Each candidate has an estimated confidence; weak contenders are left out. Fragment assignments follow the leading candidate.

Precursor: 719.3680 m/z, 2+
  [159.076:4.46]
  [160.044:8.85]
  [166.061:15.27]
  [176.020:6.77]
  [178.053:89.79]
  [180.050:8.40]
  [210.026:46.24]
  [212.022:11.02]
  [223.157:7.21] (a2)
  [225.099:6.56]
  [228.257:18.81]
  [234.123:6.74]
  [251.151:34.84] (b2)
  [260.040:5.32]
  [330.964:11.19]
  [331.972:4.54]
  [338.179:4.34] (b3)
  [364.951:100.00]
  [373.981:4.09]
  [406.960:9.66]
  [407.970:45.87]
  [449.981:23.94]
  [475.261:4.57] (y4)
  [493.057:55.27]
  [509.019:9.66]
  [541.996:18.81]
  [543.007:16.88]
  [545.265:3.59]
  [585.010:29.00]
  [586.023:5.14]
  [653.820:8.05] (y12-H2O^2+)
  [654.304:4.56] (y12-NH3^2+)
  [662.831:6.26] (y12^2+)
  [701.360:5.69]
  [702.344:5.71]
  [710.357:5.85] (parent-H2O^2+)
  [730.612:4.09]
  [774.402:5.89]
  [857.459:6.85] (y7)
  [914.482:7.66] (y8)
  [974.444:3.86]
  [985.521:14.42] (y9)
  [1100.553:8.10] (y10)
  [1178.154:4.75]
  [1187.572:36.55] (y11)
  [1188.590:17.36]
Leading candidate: LHSDAGPWVQATR (prob. 0.99)
Molecular formula: C63H96N20O19 | Theoretical neutral mass: 1436.7161 Da | Bond coverage: 7 of 12 | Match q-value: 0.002 | Peptide ends: one end was not made by the enzyme

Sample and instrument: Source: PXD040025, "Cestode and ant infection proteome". The sample was prepared from Temnothorax nylanderi. Cleaved with trypsin. Run on Q Exactive HF, fragmented with HCD.